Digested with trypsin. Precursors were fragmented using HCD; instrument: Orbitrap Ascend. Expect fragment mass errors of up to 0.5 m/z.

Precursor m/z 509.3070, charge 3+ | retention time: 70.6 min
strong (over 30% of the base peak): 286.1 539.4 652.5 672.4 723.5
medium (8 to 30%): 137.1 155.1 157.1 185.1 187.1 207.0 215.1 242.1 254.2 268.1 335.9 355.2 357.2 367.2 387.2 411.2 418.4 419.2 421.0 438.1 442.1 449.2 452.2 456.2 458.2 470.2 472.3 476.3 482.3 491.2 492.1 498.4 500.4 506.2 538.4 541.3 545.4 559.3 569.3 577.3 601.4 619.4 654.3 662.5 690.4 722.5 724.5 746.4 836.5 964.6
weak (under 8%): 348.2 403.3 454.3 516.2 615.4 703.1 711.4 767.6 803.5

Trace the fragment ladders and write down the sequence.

The precursor ion at m/z 509.3070 carries charge 3+, so its neutral mass is 1524.899 Da.

From a start of water plus a proton (19.018), the y ions read from the C-terminal end:
y(n) 155.1: +136.1 = a stretch of undetermined residues
y(n) 254.2: +99.1 = V
y(n) 367.2: +113.0 = L/I
y(n) 482.3: +115.1 = D
y(n) 539.4: +57.1 = G
y(n) 652.5: +113.1 = L/I
y(n) 723.5: +71.0 = A
y(n) 836.5: +113.0 = L/I
y(n) 964.6: +128.1 = a gap (could be K/Q, or A + G, in either order)
Taking the last y ion from MH+ leaves 561.3 = a stretch of undetermined residues

Reading the b ions from the N-terminus, with a proton (1.007) as the start:
b(n) 449.2: +448.2 = a stretch of undetermined residues
b(n) 619.4: +170.2 = a gap (could be A + V, or G + L/I, in either order)
b(n) 690.4: +71.0 = A
b(n) 803.5: +113.1 = L/I

Given the precursor mass, the b ion at 449.2 and the y ion at 964.6 break bonds that are 113.1 apart: L/I
Given the precursor mass, the b ion at 619.4 and the y ion at 964.6 break bonds that are 57.1 apart: G

Together the steps give [gap 448.2]LGALALGDLV[gap 136.1], with each open stretch written as its mass. Each L may be isoleucine.

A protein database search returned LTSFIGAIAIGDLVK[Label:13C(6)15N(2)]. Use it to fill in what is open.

448.2 Da is LTSF, whose residues add up to 448.232.
136.1 Da is K[Label:13C(6)15N(2)], whose residues add up to 136.109.
The peptide's calculated mass is 1524.901 Da.

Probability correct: 0.99
Annotation:
137.1  y(1)-H2O+
155.1  y(1)+
187.1  a(2)+
254.2  y(2)+
367.2  y(3)+
449.2  b(4)+
454.3  y(9)++
482.3  y(4)+
539.4  y(5)+
601.4  b(6)-H2O+
619.4  b(6)+
652.5  y(6)+
672.4  b(7)-H2O+
690.4  b(7)+
723.5  y(7)+
724.5  y(7)+ iso1
803.5  b(8)+
836.5  y(8)+
964.6  y(10)+